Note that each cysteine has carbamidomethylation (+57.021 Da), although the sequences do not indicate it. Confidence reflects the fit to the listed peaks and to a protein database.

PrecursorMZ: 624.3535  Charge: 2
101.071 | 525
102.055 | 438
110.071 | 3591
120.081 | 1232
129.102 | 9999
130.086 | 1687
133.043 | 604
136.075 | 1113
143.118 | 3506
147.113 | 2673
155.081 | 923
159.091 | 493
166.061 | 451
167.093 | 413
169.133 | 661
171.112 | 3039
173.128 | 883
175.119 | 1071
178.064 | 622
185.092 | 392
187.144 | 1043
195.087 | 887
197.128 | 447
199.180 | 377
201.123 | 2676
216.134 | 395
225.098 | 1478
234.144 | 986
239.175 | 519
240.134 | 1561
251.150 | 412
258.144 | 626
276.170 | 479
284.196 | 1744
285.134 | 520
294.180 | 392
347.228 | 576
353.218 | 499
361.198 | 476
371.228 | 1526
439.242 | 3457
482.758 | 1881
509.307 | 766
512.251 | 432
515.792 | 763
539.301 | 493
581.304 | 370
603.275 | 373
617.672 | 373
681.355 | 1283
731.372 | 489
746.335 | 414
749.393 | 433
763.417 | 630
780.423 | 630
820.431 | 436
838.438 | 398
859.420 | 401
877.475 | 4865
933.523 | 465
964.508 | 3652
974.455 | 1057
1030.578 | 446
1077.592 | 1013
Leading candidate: GIISPVGDAYKK
Assignment confidence: very high, 99%
PTMs: none | Chemical formula: C57H94N14O17 | Calculated mass: 1246.6921 Da | Organism: Homo sapiens | Measured neutral mass: 1246.692 Da | Order not shown by the fragments: G1-I2, G7-D8, A9-K11
Identified fragments:
101.071 | 525 [unknown]
102.055 | 438 [unknown]
110.071 | 3591 [unknown]
120.081 | 1232 [unknown]
129.102 | 9999 [y1-H2O]
130.086 | 1687 [y1-NH3]
133.043 | 604 [unknown]
136.075 | 1113 [immonium Y]
143.118 | 3506 [a2]
147.113 | 2673 [y1]
155.081 | 923 [unknown]
159.091 | 493 [unknown]
166.061 | 451 [unknown]
167.093 | 413 [unknown]
169.133 | 661 [int(PV-CO)]
171.112 | 3039 [b2]
173.128 | 883 [int(IS-CO)]
175.119 | 1071 [unknown]
178.064 | 622 [unknown]
185.092 | 392 [int(SP)]
187.144 | 1043 [unknown]
195.087 | 887 [unknown]
197.128 | 447 [int(PV)]
199.180 | 377 [unknown]
201.123 | 2676 [int(IS)]
216.134 | 395 [unknown]
225.098 | 1478 [unknown]
234.144 | 986 [unknown]
239.175 | 519 [unknown]
240.134 | 1561 [unknown]
251.150 | 412 [unknown]
258.144 | 626 [unknown]
276.170 | 479 [unknown]
284.196 | 1744 [b3]
285.134 | 520 [unknown]
294.180 | 392 [unknown]
347.228 | 576 [unknown]
353.218 | 499 [b4-H2O]
361.198 | 476 [unknown]
371.228 | 1526 [b4]
439.242 | 3457 [y8++]
482.758 | 1881 [y9++]
509.307 | 766 [y4]
512.251 | 432 [unknown]
515.792 | 763 [unknown]
539.301 | 493 [y10++]
581.304 | 370 [unknown]
603.275 | 373 [int(PVGDAY)]
617.672 | 373 [unknown]
681.355 | 1283 [y6]
731.372 | 489 [unknown]
746.335 | 414 [unknown]
749.393 | 433 [unknown]
763.417 | 630 [unknown]
780.423 | 630 [y7]
820.431 | 436 [unknown]
838.438 | 398 [unknown]
859.420 | 401 [unknown]
877.475 | 4865 [y8]
933.523 | 465 [unknown]
964.508 | 3652 [y9]
974.455 | 1057 [unknown]
1030.578 | 446 [unknown]
1077.592 | 1013 [y10]

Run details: The sample was sourced from Homo sapiens. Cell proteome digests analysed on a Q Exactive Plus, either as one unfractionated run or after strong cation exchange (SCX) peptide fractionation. Experimental condition: method: strong cation exchange fractionation; extract: strong cation exchange peptide fraction; fraction: SCX fraction X. The sample was digested using trypsin. Which fragmentation method? HCD.